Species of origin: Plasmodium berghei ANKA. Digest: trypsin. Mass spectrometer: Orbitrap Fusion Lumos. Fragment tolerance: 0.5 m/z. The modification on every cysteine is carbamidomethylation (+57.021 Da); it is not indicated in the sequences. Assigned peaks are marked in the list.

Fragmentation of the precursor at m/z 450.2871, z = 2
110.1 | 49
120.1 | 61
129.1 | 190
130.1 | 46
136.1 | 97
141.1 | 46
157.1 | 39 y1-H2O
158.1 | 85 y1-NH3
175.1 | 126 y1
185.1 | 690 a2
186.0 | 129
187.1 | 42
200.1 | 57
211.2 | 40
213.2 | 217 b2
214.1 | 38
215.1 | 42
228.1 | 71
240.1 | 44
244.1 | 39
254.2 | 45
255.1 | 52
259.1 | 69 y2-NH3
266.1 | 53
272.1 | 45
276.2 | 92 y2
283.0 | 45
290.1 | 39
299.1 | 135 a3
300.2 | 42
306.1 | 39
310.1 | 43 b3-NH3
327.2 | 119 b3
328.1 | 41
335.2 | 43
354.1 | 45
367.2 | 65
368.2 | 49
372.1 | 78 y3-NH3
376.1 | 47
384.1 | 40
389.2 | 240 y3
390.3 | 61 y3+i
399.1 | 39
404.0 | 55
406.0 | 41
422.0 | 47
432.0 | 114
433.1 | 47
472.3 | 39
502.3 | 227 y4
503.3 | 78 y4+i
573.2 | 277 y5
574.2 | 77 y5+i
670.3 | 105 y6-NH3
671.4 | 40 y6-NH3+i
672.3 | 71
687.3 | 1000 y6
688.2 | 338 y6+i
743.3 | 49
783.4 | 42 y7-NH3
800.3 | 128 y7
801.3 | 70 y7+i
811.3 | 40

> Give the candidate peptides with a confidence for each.
1. VLNAIITR | high